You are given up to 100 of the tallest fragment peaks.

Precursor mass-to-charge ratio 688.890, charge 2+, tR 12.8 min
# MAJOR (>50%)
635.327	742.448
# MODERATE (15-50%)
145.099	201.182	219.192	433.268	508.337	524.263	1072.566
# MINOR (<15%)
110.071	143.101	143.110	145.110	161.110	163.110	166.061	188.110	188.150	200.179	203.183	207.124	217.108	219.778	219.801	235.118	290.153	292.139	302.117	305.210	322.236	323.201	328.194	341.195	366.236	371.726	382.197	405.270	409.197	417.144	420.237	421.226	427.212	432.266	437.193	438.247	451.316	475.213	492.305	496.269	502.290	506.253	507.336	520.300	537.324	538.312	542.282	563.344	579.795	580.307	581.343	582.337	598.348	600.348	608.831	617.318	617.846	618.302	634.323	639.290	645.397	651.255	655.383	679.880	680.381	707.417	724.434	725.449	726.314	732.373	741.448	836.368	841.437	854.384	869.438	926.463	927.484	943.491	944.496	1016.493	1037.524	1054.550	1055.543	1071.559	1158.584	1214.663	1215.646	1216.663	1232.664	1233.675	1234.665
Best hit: [iTRAQ8plex]-QSDPHGK[iTRAQ8plex] [almost certain]
Modified residues: an iTRAQ 8-plex tag on the N-terminus and an iTRAQ 8-plex tag on K7
Theoretical neutral mass: 1375.7669 Da
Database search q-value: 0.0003
Ion assignments: 110.071 imm(H), 207.124 internal PH-CO, 235.118 internal PH, 292.139 internal PHG, 305.210 cleaved tag, 371.726 y4++, 405.270 a1, 420.237 y5-H2O++, 433.268 b1, 451.316 y1, 492.305 a2, 502.290 b2-H2O, 508.337 y2, 520.300 b2, 617.318 b3-H2O, 618.302 b3-NH3, 635.327 b3, 645.397 y3, 679.880 prec-H2O++, 680.381 prec-NH3++, 724.434 y4-H2O, 732.373 b4, 742.448 y4, 841.437 a5, 869.438 b5, 926.463 b6, 927.484 y6-NH3, 944.496 y6

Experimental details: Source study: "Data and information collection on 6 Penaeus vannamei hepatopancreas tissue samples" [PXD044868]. Sample origin: Penaeus vannamei. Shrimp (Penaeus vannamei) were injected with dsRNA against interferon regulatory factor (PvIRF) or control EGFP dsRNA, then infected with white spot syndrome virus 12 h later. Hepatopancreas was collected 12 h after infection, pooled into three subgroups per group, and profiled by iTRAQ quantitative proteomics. Sample conditions: material: hepatopancreas; treatment: white spot syndrome virus infection; time: 12 h post infection. Peptides were produced with trypsin as the protease. The spectra were recorded on Q Exactive HF.